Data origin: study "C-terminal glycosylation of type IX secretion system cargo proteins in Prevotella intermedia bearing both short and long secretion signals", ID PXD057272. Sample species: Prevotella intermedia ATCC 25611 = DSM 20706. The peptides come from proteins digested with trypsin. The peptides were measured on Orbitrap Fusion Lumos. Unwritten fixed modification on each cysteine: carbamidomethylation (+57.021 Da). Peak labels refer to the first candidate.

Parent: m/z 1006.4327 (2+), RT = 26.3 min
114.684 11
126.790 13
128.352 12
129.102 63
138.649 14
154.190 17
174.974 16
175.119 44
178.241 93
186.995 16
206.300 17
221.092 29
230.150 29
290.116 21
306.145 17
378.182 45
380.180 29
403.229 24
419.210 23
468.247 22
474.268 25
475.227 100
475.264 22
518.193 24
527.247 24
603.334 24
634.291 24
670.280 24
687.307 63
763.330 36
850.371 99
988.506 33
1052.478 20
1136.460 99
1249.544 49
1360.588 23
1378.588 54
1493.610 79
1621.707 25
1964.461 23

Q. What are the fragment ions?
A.
y1 +R	175.12
y4 +NGE	475.23
y6 +PD	687.31
y7 +Y	850.37
y10 +GND	1136.46
y11 +L	1249.54
y12 +E	1378.59
y13 +D	1493.61
y14 +K	1621.71
b3 +SAM	290.12
b6 +TKD	634.29
b7 +E	763.33
y6-NH3	670.28
y12-H2O	1360.59
int(TK)	230.15

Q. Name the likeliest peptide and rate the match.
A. SAMTKDELGNDYPDNGER
Estimated confidence: 99%
Not ruled out: none in contention